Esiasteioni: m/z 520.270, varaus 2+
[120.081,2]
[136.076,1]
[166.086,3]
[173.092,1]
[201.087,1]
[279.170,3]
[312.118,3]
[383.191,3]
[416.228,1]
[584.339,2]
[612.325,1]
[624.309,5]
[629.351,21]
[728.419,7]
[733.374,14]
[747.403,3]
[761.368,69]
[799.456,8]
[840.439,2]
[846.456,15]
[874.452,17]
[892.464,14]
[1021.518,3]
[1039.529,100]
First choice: [Gln->pyro-Glu]-QEAVGRHIF (almost certain)
Modifications: cyclisation to pyroglutamate on the N-terminus
Intensity explained: 91%
Backbone bonds with an ion: 6 of 8
Organism: Homo sapiens
Annotation: 120.081 imm. F, 166.086 y1, 173.092 internal EA-CO, 201.087 internal EA, 279.170 y2, 312.118 b3, 416.228 y3, 612.325 y5-NH3, 624.309 b6, 629.351 y5, 728.419 y6, 733.374 a7, 761.368 b7, 799.456 y7, 846.456 a8, 874.452 b8, 1039.529 precursor

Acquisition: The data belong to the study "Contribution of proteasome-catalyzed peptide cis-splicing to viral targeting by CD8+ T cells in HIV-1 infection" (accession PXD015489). Sample species: Homo sapiens. Experimental condition: strain: C8166; material: T cell line cells; treatment: HIV-1 IIIB infection; extract: HLA class I-bound peptides (W6/32 immunoprecipitation). No protease was added before measurement. Acquisition instrument: Orbitrap Fusion Lumos.